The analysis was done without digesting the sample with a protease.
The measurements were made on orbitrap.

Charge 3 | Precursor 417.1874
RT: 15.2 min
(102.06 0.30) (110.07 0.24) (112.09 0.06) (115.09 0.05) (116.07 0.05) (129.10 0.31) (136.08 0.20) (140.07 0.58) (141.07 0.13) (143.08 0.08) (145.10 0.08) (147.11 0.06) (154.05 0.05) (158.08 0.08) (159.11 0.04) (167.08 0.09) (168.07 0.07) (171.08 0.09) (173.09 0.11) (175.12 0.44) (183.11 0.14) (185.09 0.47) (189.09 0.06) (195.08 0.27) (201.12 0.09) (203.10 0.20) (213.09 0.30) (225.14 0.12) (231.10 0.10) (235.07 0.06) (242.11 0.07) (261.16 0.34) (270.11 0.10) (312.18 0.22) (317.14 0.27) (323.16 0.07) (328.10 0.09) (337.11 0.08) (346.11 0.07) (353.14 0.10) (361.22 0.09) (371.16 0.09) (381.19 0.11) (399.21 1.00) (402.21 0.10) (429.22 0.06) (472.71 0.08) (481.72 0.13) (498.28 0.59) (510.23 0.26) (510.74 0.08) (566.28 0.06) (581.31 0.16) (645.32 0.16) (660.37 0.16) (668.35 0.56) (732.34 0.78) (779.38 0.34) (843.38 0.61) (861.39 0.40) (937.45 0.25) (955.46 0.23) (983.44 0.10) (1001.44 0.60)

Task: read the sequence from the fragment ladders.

In neutral form, the 3+ precursor at m/z 417.1874 has a mass of 1248.540 Da.

y ladder, read from the C-terminal end, beginning with water plus a proton (19.018):
y1 175.12: +156.10 = R
y2 312.18: +137.06 = H
y3 399.21: +87.03 = S
y4 498.28: +99.07 = V
y5 645.32: +147.04 = M(+15.99)
y6 732.34: +87.02 = S
y7 861.39: +129.05 = E
Between the last y ion and the whole peptide (MH+): 388.16 = an unread stretch

From these steps alone: <gap 388.16>ESM[+15.9949]VSHR.

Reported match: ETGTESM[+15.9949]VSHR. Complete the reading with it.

The gap of 388.16 is ETGT, calculated 388.159.
Calculated mass 1248.540 Da; observed 1248.540 Da.

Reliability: 99%
Peak identities:
102.06 → a1
110.07 → imm(H)
112.09 → imm(R-NH3)
175.12 → y1
203.10 → a2
213.09 → b2-H2O
231.10 → b2
235.07 → SM[+15.9949] internal
270.11 → b3-H2O
312.18 → y2
323.16 → y5++
371.16 → b4-H2O
399.21 → y3
472.71 → y8-H2O++
481.72 → y8++
498.28 → y4
510.23 → y9++
645.32 → y5
668.35 → y6-CH4SO
732.34 → y6
843.38 → y7-H2O
861.39 → y7
955.46 → y9-CH4SO
1001.44 → y9-H2O